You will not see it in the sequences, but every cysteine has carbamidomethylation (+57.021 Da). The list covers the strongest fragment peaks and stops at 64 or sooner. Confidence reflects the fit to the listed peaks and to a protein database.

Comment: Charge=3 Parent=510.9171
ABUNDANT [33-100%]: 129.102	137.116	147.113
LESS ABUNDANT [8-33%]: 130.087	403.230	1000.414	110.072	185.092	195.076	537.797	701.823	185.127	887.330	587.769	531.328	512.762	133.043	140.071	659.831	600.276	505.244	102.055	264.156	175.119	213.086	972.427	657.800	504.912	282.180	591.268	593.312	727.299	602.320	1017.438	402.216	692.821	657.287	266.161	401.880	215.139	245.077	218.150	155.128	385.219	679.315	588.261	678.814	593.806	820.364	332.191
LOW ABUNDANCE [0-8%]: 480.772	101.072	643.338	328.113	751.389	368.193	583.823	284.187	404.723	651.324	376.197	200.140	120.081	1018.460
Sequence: [-17.0265]-QTDENRCLKANAK [99%]
Formula: C61H103N21O23S
Calculated monoisotopic mass: 1529.7256 Da
Matched intensity: 63%
Bonds covered: 11 of 12
From protein: Integrin beta-1 (ITGB1, P05556)
Protein positions: 21-33
Observed mass: 1529.729 Da
Residues whose order the peaks leave open: Q1-T2
Peak labels:
  129.102 y1-H2O
  147.113 y1
  130.087 y1-NH3
  403.230 y4
  1000.414 b8
  185.092 a2
  195.076 b2-H2O
  537.797 y9++
  887.330 b7
  531.328 y5
  133.043 immonium C(cam)
  659.831 y11++
  600.276 b10++
  505.244 p-NH3+++
  102.055 immonium E
  213.086 b2
  504.912 p-H2O+++
  591.268 b10-H2O++
  593.312 y10-H2O++
  727.299 b6
  602.320 y10++
  402.216 int. CLK
  692.821 b12++
  657.287 b11++
  401.880 y10+++
  245.077 int. DE
  218.150 y2
  385.219 y4-H2O
  593.806 y10-NH3++
  332.191 y3
  480.772 y8++
  101.072 immonium Q
  328.113 b3
  651.324 y11-NH3++
  200.140 y2-H2O

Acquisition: Sample species: Homo sapiens. Experimental condition: material: prostate tissue, FFPE radical prostatectomy; extract: whole cell protein extract, FASP digest; method: super-SILAC spike-in, SAX fractionation, Q Exactive. Spectra were acquired by HCD fragmentation.